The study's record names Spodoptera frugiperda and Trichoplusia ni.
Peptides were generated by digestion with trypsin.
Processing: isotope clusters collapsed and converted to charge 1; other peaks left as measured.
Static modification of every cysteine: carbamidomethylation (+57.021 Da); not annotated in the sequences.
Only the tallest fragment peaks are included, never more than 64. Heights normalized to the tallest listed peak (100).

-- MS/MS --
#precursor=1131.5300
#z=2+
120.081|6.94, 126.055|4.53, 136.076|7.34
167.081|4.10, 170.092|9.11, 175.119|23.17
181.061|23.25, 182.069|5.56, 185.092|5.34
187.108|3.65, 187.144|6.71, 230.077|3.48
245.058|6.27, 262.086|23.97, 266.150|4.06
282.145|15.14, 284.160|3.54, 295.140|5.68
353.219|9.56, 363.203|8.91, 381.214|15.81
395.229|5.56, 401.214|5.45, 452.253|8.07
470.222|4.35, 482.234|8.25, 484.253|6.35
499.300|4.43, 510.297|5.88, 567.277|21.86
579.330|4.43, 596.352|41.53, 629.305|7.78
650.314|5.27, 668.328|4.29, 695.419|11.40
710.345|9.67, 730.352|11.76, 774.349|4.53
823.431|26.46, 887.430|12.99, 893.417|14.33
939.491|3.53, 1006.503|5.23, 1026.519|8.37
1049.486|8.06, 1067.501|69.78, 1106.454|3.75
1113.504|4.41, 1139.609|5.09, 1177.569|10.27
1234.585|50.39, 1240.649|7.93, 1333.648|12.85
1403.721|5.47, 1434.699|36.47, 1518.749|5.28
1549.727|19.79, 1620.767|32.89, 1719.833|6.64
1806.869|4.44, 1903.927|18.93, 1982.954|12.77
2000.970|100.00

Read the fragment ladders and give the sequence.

The precursor ion at m/z 1131.5300 carries charge 2+, so its neutral mass is 2261.045 Da.

Starting from water plus a proton (19.018), the y series reads from the C-terminus:
y1 175.119: +156.101 = R
y 482.234: +307.115 = a gap that could be C(+57.02) + F
y 629.305: +147.071 = F
y 730.352: +101.047 = T
y 893.417: +163.065 = Y
y 1006.503: +113.086 = L/I
y 1177.569: +171.066 = a gap that could be G + N
y 1234.585: +57.016 = G
y 1333.648: +99.063 = V
y 1434.699: +101.051 = T
y 1549.727: +115.028 = D
y 1620.767: +71.040 = A
y 1719.833: +99.066 = V
y 1806.869: +87.036 = S
y 1903.927: +97.058 = P
y 2000.970: +97.043 = P
From the last y ion up to MH+: 261.08 = a gap that could be C(+57.02) + T, or M(+15.99) + N

So far the sequence reads [261.08 Da]PPSVADTVG[171.066 Da]LYTF[307.115 Da]R, with masses in place of the unread parts. L = Leu or Ile.

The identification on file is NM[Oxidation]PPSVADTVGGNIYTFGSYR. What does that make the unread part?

The gap of 261.08 is NM[Oxidation], calculated 261.078.
The gap of 171.066 is GN, calculated 171.064.
The gap of 307.115 is GSY, calculated 307.117.
Total: 2261.042 Da calculated, 2261.045 Da from the precursor.

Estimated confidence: secure, 99%
Ion assignments: 2000.970 (y19) | 1234.585 (y11) | 1434.699 (y13) | 1620.767 (y15) | 262.086 (b2) | 175.119 (y1) | 567.277 (internal PPSVAD) | 1549.727 (y14) | 1903.927 (y18) | 381.214 (internal PPSV) | 282.145 (internal PPS) | 893.417 (y7) | 1333.648 (y12) | 1982.954 (y19-H2O) | 730.352 (y6) | 1177.569 (y10) | 482.234 (y4) | 452.253 (internal PPSVA) | 629.305 (y5) | 136.076 (Y immonium) | 120.081 (F immonium) | 1719.833 (y16) | 245.058 (b2-NH3) | 295.140 (b3-CH4SO) | 185.092 (internal PS) | 1006.503 (y8) | 1806.869 (y17) | 470.222 (internal PSVAD) | 167.081 (internal PS-H2O) | 266.150 (internal PSV-H2O) | 187.108 (internal SV) | 284.160 (internal PSV)